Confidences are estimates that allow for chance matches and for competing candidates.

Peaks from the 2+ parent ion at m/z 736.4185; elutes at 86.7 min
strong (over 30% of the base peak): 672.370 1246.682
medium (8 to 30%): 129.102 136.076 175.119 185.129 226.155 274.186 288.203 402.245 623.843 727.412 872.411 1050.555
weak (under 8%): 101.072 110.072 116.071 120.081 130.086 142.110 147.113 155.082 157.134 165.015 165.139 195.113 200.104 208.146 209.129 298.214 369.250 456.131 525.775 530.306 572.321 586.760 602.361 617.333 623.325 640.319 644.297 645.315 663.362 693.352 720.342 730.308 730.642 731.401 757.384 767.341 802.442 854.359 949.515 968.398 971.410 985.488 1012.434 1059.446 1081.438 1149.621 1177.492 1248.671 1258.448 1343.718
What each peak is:
- Imm-F, 120.08
- y1, 175.12
- internal PP, 195.11
- b2-H2O, 208.15
- b2-NH3, 209.13
- b2, 226.16
- y2, 288.20
- y9²⁺, 525.78
- y5, 602.36
- y11²⁺, 623.84
- y12-H2O²⁺, 663.36
- y12²⁺, 672.37
- precursor-H2O²⁺, 727.41
- y6, 731.40
- y7, 802.44
- y8, 949.52
- y9, 1050.56
- y10, 1149.62
- y11, 1246.68
- y12, 1343.72
Match: KPPVTFAEKGELR, probability 99%
Modifications: none
Molecular formula: C67H110N18O19
Protein's organism: Homo sapiens
Precursor neutral mass: 1470.822 Da

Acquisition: Sample species: Homo sapiens. Sample details: strain: HCC1143; material: cells; extract: HLA class I bound peptides (immunoprecipitation); method: Q Exactive. Frag. method: HCD.